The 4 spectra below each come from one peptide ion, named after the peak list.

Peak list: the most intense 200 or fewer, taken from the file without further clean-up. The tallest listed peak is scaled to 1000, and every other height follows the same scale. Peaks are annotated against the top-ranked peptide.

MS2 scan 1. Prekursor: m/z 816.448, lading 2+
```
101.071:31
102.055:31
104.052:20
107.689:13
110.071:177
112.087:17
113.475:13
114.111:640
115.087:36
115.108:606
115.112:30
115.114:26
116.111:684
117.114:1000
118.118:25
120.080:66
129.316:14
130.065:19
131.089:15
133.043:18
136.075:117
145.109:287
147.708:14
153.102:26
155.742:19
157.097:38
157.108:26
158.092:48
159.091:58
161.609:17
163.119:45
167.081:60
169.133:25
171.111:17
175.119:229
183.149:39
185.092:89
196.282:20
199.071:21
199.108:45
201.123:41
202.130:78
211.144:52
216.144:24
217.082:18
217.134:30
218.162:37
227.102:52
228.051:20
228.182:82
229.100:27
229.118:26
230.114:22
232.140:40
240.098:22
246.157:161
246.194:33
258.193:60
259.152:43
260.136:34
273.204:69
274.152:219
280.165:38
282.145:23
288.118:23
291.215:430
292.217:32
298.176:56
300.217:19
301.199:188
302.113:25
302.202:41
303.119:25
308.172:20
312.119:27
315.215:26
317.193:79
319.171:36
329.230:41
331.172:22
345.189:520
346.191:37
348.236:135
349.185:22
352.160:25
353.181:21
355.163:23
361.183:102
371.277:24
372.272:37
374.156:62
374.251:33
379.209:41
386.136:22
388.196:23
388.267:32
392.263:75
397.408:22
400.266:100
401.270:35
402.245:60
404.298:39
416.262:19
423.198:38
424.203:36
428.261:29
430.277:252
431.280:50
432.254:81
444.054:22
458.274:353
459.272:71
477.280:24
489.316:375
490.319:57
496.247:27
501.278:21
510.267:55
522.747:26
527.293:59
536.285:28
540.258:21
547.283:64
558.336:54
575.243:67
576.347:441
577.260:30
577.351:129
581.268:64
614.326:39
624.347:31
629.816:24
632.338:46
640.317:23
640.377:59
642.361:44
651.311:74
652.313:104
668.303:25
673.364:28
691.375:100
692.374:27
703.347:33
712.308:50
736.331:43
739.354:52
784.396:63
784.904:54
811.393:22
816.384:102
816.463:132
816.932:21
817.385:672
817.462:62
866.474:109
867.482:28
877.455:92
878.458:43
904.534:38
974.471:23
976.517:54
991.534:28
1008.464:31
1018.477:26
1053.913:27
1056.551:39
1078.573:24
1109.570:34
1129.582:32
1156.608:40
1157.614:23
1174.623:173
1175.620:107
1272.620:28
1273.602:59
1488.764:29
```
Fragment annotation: 291.215 [y1 +K[iTRAQ4plex]] | 392.263 [y2 +T] | 489.316 [y3 +P] | 576.347 [y4 +S] | 691.375 [y5 +D] | 877.455 [y6 +W] | 1174.623 [y9 +PSI] | 274.152 [b1 +[iTRAQ4plex]-E] | 345.189 [b2 +A] | 458.274 [b3 +L] | 642.361 [b5 +PS] | 1056.551 [b8 +IWD] | 273.204 [y1-H2O] | 374.251 [y2-H2O] | 558.336 [y4-H2O] | 673.364 [y5-H2O] | 1156.608 [y9-H2O] | 624.347 [b5-H2O] | 246.157 [a1] | 317.193 [a2] | 430.277 [a3] | 157.097 [int PS-CO] | 167.081 [int PS-H2O] | 171.111 [int PT-CO] | 183.149 [int LP-CO] | 185.092 [int PS] | 199.108 [int PT] | 201.123 [int SI] | 211.144 [int LP] | 280.165 [int LPS-H2O] | 298.176 [int LPS] | 302.113 [int WD] | 102.055 [immonium E] | 159.091 [immonium W] | 145.109 [whole tag] | 114.111 [reporter ion] | 115.108 [reporter ion] | 115.112 [reporter ion] | 115.114 [reporter ion] | 116.111 [reporter ion] | 117.114 [reporter ion] | 118.118 [reporter ion M+1] | 292.217 [y1 M+1] | 346.191 [b2 M+1] | 431.280 [a3 M+1] | 490.319 [y3 M+1] | 577.351 [y4 M+1] | 692.374 [y5 M+1] | 878.458 [y6 M+1] | 1157.614 [y9-H2O M+1] | 1175.620 [y9 M+1]
Leading candidate: [iTRAQ4plex]-EALPSIWDSPTK[iTRAQ4plex] (99%)

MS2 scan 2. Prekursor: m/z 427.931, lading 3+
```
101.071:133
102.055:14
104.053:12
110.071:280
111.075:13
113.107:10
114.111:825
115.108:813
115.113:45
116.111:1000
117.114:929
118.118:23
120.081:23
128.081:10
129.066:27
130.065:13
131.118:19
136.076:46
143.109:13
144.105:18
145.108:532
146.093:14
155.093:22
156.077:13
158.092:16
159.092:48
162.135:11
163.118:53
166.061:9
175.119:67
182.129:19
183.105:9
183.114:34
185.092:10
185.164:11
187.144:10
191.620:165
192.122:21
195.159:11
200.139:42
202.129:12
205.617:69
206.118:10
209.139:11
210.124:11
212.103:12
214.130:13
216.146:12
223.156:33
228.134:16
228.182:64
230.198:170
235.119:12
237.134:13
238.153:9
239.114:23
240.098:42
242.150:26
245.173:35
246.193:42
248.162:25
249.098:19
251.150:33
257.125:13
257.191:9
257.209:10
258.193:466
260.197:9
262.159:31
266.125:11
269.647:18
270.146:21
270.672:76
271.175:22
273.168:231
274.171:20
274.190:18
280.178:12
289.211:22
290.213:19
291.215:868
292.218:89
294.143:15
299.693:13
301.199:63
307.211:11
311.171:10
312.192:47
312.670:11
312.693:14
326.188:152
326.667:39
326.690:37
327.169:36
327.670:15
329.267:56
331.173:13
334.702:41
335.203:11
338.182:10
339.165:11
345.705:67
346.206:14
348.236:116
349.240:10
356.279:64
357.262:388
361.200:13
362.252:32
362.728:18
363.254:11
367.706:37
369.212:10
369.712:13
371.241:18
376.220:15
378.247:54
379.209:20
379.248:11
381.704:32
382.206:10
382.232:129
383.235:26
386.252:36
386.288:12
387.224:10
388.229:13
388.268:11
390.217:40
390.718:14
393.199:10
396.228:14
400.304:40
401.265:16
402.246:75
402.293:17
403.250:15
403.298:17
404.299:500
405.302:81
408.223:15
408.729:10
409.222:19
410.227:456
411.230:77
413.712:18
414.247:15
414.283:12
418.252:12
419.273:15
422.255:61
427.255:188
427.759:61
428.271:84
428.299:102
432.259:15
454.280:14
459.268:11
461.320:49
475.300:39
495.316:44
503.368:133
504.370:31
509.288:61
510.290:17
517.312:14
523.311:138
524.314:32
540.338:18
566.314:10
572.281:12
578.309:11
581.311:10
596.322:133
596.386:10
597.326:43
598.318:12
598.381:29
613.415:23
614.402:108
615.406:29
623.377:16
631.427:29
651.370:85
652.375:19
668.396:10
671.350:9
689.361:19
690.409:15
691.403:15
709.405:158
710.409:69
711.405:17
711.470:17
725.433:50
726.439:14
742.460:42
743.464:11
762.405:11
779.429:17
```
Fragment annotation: 291.215 [y1 +K[iTRAQ4plex]] | 404.299 [y2 +L] | 503.368 [y3 +V] | 631.427 [y4 +Q] | 273.168 [b1 +[iTRAQ4plex]-Q] | 410.227 [b2 +H] | 205.617 [b2++] | 523.311 [b3 +L] | 262.159 [b3++] | 651.370 [b4 +Q] | 326.188 [b4++] | 779.429 [b5 +Q] | 390.217 [b5++] | 274.190 [y1-NH3] | 386.288 [y2-H2O] | 613.415 [y4-H2O] | 614.402 [y4-NH3] | 742.460 [y5-NH3] | 393.199 [b2-NH3] | 762.405 [b5-NH3] | 381.704 [b5-NH3++] | 245.173 [a1] | 382.232 [a2] | 495.316 [a3] | 623.377 [a4] | 422.255 [prec-NH3+++] | 200.139 [int QV-CO] | 223.156 [int HL-CO] | 228.134 [int QV] | 242.150 [int LQ] | 251.150 [int HL] | 257.125 [int QQ] | 379.209 [int HLQ] | 101.071 [immonium Q] | 110.071 [immonium H] | 145.108 [whole tag] | 114.111 [reporter ion] | 115.108 [reporter ion] | 115.113 [reporter ion] | 116.111 [reporter ion] | 117.114 [reporter ion] | 111.075 [immonium H M+1] | 118.118 [reporter ion M+1] | 206.118 [b2++ M+1] | 274.171 [b1 M+1] | 292.218 [y1 M+1] | 326.690 [b4++ M+1] | 382.206 [b5-NH3++ M+1] | 383.235 [a2 M+1] | 390.718 [b5++ M+1] | 405.302 [y2 M+1] | 411.230 [b2 M+1] | 504.370 [y3 M+1] | 524.314 [b3 M+1] | 615.406 [y4-NH3 M+1] | 652.375 [b4 M+1] | 743.464 [y5-NH3 M+1]
Leading candidate: [iTRAQ4plex]-QHLQQVLK[iTRAQ4plex] (90%)

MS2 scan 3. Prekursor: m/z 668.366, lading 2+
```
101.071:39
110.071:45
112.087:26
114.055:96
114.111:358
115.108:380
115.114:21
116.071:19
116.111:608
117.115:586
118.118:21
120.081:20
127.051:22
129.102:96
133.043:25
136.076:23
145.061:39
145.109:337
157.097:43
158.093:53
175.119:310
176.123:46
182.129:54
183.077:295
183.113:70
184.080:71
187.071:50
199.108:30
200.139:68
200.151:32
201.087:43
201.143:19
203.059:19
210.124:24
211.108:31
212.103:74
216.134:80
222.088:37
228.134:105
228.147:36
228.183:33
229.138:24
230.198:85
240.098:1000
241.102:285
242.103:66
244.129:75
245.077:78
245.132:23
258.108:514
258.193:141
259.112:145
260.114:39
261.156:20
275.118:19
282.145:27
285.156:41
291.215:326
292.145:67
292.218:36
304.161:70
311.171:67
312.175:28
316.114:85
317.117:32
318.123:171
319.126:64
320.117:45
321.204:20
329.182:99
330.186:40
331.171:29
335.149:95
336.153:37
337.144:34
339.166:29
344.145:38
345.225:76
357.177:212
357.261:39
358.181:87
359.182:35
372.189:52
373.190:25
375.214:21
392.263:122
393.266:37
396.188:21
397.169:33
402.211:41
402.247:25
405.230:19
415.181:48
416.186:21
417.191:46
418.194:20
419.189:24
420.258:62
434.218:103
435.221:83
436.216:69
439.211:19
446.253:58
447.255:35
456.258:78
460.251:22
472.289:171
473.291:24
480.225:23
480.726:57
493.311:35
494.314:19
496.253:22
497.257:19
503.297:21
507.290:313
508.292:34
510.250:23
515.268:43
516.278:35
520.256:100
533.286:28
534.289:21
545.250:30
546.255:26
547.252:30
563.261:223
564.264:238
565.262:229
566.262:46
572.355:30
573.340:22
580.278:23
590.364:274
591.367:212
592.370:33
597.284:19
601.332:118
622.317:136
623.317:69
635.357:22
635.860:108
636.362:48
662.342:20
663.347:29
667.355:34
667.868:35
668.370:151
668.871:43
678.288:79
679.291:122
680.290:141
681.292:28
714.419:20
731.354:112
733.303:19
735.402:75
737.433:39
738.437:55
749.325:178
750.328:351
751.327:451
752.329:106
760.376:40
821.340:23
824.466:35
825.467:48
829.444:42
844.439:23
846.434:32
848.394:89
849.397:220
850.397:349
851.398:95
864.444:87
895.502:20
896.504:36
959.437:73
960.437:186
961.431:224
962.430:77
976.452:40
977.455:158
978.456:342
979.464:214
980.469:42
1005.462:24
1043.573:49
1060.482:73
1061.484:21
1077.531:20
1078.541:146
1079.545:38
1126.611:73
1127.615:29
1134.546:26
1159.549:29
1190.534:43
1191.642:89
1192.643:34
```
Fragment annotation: 291.215 [y1 +K[iTRAQ4plex]] | 420.258 [y2 +E] | 507.290 [y3 +S] | 622.317 [y4 +D] | 735.402 [y5 +I] | 864.444 [y6 +E] | 1078.541 [y8 +VD] | 258.193 [b1 +[iTRAQ4plex]-I] | 357.261 [b2 +V] | 472.289 [b3 +D] | 601.332 [b4 +E] | 714.419 [b5 +I] | 829.444 [b6 +D] | 402.247 [y2-H2O] | 846.434 [y6-H2O] | 230.198 [a1] | 573.340 [a4] | 668.370 [prec++] | 145.109 [whole tag] | 114.111 [reporter ion] | 115.108 [reporter ion] | 115.114 [reporter ion] | 116.111 [reporter ion] | 117.115 [reporter ion] | 118.118 [reporter ion M+1] | 292.218 [y1 M+1] | 473.291 [b3 M+1] | 508.292 [y3 M+1] | 623.317 [y4 M+1] | 668.871 [prec++ M+1] | 1079.545 [y8 M+1]
Leading candidate: [iTRAQ4plex]-IVDEIDSEK[iTRAQ4plex] (90%)

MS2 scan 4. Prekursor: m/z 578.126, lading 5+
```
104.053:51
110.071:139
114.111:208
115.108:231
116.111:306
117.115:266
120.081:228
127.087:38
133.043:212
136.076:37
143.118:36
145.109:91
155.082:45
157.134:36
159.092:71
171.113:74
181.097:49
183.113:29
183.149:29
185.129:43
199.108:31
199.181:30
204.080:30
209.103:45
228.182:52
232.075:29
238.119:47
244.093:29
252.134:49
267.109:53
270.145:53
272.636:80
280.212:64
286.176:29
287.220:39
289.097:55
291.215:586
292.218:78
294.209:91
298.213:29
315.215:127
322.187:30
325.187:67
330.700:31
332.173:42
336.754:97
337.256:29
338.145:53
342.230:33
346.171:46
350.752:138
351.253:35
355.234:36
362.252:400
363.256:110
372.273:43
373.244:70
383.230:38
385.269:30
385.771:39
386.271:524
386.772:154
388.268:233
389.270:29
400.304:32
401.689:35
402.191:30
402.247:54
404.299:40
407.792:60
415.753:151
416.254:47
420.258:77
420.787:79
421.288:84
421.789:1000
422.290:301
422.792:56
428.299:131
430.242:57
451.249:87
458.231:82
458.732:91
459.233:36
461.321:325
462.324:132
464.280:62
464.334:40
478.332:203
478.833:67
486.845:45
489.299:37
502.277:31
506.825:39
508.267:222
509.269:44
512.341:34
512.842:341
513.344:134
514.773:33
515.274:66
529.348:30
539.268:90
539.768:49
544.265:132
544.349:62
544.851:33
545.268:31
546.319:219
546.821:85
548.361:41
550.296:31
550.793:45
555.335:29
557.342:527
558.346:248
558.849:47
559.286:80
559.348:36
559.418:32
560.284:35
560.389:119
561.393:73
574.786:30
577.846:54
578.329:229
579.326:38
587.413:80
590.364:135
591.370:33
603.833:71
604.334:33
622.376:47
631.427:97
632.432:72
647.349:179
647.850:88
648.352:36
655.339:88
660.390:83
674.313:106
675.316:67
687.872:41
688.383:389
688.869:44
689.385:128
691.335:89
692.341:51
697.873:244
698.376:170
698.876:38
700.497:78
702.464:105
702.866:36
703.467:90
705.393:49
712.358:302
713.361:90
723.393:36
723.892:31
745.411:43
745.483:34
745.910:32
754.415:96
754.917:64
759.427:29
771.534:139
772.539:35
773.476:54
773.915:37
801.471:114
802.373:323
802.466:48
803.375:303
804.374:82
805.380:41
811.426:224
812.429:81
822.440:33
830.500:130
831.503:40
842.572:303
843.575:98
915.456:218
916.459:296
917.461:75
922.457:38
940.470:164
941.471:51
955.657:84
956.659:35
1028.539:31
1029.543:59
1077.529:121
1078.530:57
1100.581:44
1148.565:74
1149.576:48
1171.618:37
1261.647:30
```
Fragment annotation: 291.215 [y1 +K[iTRAQ4plex]] | 451.249 [y2 +C[Carbamidomethyl]] | 508.267 [y3 +G] | 655.339 [y4 +F] | 712.358 [y5 +G] | 811.426 [y6 +V] | 940.470 [y7 +E] | 1077.529 [y8 +H] | 539.268 [y8++] | 1148.565 [y9 +A] | 574.786 [y9++] | 1261.647 [y10 +L] | 687.872 [y11++ +L] | 723.393 [y12++ +A] | 773.915 [y13++ +T] | 822.440 [y14++ +P] | 587.413 [b3 +[iTRAQ4plex]-K[iTRAQ4plex]GL] | 294.209 [b3++] | 700.497 [b4 +I] | 350.752 [b4++] | 771.534 [b5 +A] | 386.271 [b5++] | 842.572 [b6 +A] | 421.789 [b6++] | 955.657 [b7 +I] | 478.332 [b7++] | 622.376 [b10++ +C[Carbamidomethyl]AG] | 922.457 [y7-H2O] | 559.418 [a3] | 252.134 [int PTA-H2O] | 270.145 [int PTA] | 286.176 [int TAL] | 289.097 [int C[Carbamidomethyl]AG] | 298.213 [int LIA] | 322.187 [int LAH] | 338.145 [int AHE] | 355.234 [int GLIA] | 383.230 [int PTAL] | 110.071 [immonium H] | 120.081 [immonium F] | 133.043 [immonium C(cam)] | 145.109 [whole tag] | 114.111 [reporter ion] | 115.108 [reporter ion] | 116.111 [reporter ion] | 117.115 [reporter ion] | 292.218 [y1 M+1] | 351.253 [b4++ M+1] | 386.772 [b5++ M+1] | 422.290 [b6++ M+1] | 422.792 [b6++ M+2] | 478.833 [b7++ M+1] | 509.269 [y3 M+1] | 539.768 [y8++ M+1] | 713.361 [y5 M+1] | 723.892 [y12++ M+1] | 772.539 [b5 M+1] | 812.429 [y6 M+1] | 843.575 [b6 M+1] | 941.471 [y7 M+1] | 956.659 [b7 M+1] | 1078.530 [y8 M+1] | 1149.576 [y9 M+1]
Leading candidate: [iTRAQ4plex]-K[iTRAQ4plex]GLIAAIC[Carbamidomethyl]AGPTALLAHEVGFGC[Carbamidomethyl]K[iTRAQ4plex] (99%)

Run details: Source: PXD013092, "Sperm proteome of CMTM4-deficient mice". Taxonomy: Mus musculus. Cleavage enzyme: trypsin. The mass spectrometer used for acquisition was Q Exactive.